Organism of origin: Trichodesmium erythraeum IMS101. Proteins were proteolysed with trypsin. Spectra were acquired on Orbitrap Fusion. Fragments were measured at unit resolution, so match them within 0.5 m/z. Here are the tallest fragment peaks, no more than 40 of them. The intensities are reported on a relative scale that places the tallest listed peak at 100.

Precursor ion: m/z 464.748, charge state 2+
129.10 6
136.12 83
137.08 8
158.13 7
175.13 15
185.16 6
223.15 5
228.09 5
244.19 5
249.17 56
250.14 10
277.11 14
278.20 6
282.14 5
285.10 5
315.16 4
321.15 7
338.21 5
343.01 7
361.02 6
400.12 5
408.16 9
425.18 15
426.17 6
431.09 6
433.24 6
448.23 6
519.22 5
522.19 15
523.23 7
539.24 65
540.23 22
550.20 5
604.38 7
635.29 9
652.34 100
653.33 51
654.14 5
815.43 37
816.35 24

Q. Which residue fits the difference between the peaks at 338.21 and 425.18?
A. Here the gap is 86.97, a match for serine (S) with its residue mass of 87.03.

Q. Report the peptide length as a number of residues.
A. 7 residues in total.

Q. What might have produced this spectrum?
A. LYINSYR
Estimated probability: 99%

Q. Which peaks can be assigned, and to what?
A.
175.13  y1 +R
338.21  y2 +Y
425.18  y3 +S
539.24  y4 +N
652.34  y5 +I
815.43  y6 +Y
277.11  b2 +LY
158.13  y1-NH3
321.15  y2-NH3
522.19  y4-NH3
635.29  y5-NH3
249.17  a2
408.16  y3-NH3 or y6++
136.12  immonium Y
426.17  y3 isotope
540.23  y4 isotope
653.33  y5 isotope
816.35  y6 isotope

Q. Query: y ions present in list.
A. y1, y2, y3, y4, y5 and y6.

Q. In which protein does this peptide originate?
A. NADPH-dependent 7-cyano-7-deazaguanine reductase (queF, Q113I7), residues 85 to 91.